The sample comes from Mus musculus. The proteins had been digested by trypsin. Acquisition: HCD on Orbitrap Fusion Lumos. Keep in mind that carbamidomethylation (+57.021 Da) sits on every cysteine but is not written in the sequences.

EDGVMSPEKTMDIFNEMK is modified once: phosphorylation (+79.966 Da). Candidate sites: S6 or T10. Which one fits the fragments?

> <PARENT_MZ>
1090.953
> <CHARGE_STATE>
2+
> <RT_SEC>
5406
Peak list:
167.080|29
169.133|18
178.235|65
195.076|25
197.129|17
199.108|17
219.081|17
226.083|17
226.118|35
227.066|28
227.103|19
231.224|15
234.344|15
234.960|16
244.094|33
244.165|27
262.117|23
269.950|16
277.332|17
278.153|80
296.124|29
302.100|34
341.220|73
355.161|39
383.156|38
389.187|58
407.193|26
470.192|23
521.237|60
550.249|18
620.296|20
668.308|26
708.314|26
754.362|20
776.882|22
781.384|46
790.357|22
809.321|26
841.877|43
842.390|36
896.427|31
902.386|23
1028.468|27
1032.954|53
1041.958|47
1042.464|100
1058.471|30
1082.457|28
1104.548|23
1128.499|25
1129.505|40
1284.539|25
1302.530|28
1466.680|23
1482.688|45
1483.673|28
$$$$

The peptide is EDGVMS[Phospho]PEKTMDIFNEMK, with the modification on S6. Placement on S6 fits y9 at 1128.499 and y12 at 1482.688; placement on T10 does not.

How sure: 0.99
Fragment annotation:
227.066,b2-H2O
278.153,y2
302.100,b3
383.156,b4-H2O
389.187,y3-H2O
407.193,y3
521.237,y4
620.296,y10-NH3²⁺
668.308,y5
708.314,b13-H3PO4²⁺
781.384,y6
841.877,y14-H3PO4²⁺
896.427,y7
1041.958,prec-H3PO4²⁺
1042.464,prec-H3PO4²⁺+i
1082.457,prec-NH3²⁺
1128.499,y9
1302.530,b12-H3PO4
1482.688,y12